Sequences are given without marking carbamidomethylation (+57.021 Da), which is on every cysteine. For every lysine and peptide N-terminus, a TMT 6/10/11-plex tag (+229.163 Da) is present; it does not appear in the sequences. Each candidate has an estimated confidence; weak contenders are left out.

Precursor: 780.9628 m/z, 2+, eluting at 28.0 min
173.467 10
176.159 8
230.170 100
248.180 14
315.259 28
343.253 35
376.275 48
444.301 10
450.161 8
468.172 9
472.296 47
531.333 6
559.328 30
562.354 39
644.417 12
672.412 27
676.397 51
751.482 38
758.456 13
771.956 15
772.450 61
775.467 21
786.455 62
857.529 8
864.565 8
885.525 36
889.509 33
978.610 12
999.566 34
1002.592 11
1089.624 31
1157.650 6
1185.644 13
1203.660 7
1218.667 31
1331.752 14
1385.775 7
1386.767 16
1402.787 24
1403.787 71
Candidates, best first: {"LESLNVNWK": 0.99}
Cleavages seen: 8 of 8; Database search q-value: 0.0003; Source protein: Lactoylglutathione lyase (CTHT_0043200, G0SAR3); Position in protein: 277-285; Taxon: Chaetomium thermophilum; Precursor neutral mass: 1559.911 Da; Stretches of unproven order: none
Peak assignments:
- tag ion, 230.170
- a1, 315.259
- b1, 343.253
- y1, 376.275
- a2, 444.301
- b2, 472.296
- a3, 531.333
- b3, 559.328
- y2, 562.354
- a4, 644.417
- b4, 672.412
- y3, 676.397
- a5, 758.456
- prec-H2O 2+, 771.956
- prec-NH3 2+, 772.450
- y4, 775.467
- b5, 786.455
- a6, 857.529
- b6, 885.525
- y5, 889.509
- b7, 999.566
- y6, 1002.592
- y7, 1089.624
- a8, 1157.650
- b8, 1185.644
- y8, 1218.667

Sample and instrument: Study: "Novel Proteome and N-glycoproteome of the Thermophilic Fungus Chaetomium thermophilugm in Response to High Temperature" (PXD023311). Derived from Thermochaetoides thermophila. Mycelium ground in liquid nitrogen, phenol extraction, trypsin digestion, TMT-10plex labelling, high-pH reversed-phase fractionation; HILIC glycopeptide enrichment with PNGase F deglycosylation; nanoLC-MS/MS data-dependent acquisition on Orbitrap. The sample: strain: CGMCC 3.17990; material: mycelium; medium: CCM medium; time: 3 days growth; temperature: 30, 50 and 55 °C mixed in one TMT set; fraction: 18. Proteins were proteolysed with trypsin. The mass spectrometer used was Q Exactive Plus, with HCD as the fragmentation method.